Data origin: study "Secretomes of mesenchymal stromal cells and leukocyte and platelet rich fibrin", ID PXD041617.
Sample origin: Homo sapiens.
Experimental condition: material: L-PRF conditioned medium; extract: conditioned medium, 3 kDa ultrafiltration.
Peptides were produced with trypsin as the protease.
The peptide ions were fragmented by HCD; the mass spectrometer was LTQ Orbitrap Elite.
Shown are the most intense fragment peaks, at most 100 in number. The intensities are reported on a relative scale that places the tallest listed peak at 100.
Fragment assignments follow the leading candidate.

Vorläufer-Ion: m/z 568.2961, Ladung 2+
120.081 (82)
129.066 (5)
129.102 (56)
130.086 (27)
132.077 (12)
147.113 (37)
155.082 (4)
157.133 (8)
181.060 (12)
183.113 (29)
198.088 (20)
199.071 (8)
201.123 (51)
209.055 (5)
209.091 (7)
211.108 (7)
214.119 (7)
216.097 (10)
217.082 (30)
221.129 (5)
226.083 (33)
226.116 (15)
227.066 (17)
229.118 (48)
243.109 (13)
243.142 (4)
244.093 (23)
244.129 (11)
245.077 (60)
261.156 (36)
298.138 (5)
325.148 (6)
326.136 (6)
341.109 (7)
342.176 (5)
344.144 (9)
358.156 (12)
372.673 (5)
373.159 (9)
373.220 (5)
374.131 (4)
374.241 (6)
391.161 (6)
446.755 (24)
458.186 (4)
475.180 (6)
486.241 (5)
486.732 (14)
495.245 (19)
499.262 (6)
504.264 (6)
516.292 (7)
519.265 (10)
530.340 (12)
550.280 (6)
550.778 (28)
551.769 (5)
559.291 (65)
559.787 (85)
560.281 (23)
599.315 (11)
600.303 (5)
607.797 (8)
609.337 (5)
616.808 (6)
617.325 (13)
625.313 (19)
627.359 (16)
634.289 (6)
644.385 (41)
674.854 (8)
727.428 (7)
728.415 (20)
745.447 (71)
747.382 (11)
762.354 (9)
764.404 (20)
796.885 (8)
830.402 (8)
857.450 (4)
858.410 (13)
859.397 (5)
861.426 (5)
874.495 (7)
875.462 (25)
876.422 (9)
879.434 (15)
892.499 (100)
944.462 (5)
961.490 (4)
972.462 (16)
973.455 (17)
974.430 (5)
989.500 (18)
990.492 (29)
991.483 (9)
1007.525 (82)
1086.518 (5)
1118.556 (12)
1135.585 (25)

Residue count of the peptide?
Length: 9 residues.

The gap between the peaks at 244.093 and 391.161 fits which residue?
Subtraction gives 147.068, which matches the residue mass of phenylalanine (F) (147.068).

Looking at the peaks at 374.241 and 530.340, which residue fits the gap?
Taking the difference yields 156.099, in agreement with arginine (R), residue mass 156.101.

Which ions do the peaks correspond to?
147.113 = y1 +K | 261.156 = y2 +N | 374.241 = y3 +I | 530.340 = y4 +R | 644.385 = y5 +N | 373.220 = y6++ +T | 892.499 = y7 +F | 446.755 = y7++ | 1007.525 = y8 +D | 504.264 = y8++ | 244.093 = b2 +QD | 391.161 = b3 +F | 762.354 = b6 +TNR | 495.245 = b8++ +IN | 129.102 = y1-H2O | 130.086 = y1-NH3 | 244.129 = y2-NH3 | 627.359 = y5-NH3 | 727.428 = y6-H2O | 874.495 = y7-H2O | 990.492 = y8-NH3 | 226.083 = b2-H2O | 227.066 = b2-NH3 | 374.131 = b3-NH3 | 475.180 = b4-NH3 | 372.673 = b6-H2O++ | 858.410 = b7-NH3 | 972.462 = b8-NH3 | 486.241 = b8-H2O++ | 486.732 = b8-NH3++ | 216.097 = a2 | 559.291 = precursor-H2O++ | 559.787 = precursor-NH3++ | 1135.585 = precursor | 519.265 = FTNR internal | 120.081 = immonium F

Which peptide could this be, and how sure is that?
QDFTNRINK
P(correct): 0.99